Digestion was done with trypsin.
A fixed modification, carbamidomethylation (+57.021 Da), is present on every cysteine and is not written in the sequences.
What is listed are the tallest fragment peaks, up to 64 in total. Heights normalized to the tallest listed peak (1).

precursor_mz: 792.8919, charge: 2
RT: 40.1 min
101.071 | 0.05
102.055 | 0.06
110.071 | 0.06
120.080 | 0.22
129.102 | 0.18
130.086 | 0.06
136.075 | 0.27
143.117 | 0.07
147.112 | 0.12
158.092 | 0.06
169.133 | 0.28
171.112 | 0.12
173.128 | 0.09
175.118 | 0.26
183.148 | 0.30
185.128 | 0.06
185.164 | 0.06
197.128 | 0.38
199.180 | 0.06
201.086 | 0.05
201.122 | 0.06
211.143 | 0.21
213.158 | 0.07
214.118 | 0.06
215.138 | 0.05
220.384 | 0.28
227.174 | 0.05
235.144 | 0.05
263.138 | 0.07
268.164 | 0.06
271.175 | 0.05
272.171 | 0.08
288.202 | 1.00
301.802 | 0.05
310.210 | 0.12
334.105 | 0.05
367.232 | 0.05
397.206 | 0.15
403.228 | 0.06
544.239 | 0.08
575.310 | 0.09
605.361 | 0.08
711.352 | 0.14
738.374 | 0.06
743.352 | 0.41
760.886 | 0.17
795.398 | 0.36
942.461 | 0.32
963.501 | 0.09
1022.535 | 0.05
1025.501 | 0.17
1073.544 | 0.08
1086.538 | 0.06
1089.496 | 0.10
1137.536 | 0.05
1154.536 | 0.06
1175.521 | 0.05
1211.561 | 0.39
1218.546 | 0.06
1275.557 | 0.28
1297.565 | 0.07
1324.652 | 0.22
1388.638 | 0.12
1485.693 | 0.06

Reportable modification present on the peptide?
Yes, the peptide has oxidation on M6.

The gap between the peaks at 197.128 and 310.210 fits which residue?
The gap amounts to 113.082; the matching residue is leucine or isoleucine (L/I) at residue mass 113.084.

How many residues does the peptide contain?
A total of 14 residues.

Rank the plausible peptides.
1. VPLGEM(ox)FGYATDLR	near certain

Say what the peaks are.
y1 at 175.118, y2 at 288.202, y3 at 403.228, y5 at 575.310, y6 at 738.374, y7 at 795.398, y8 at 942.461, y9 at 1089.496, y10 at 1218.546, y11 at 1275.557, y12 at 1388.638, y13 at 1485.693, y13^2 at 743.352, b2 at 197.128, b3 at 310.210, b4 at 367.232, b12 at 1297.565, y1-17 at 158.092, y2-17 at 271.175, y9-64 at 1025.501, y10-64 at 1154.536, y11-64 at 1211.561, y12-64 at 1324.652, y13-64^2 at 711.352, a2 at 169.133, precursor-64^2 at 760.886, internal-LG-28 at 143.117, internal-LG at 171.112, internal-PL-28 at 183.148, internal-PL at 211.143, internal-PLG at 268.164, internal-GEM(ox) at 334.105, internal-PLGE at 397.206, internal-PLGEM(ox) at 544.239, Imm-E at 102.055, Imm-F at 120.080, Imm-Y at 136.075

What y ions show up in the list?
y1, y2, y3, y5, y6, y7, y8, y9, y10, y11, y12 and y13.

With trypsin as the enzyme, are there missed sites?
Zero missed sites.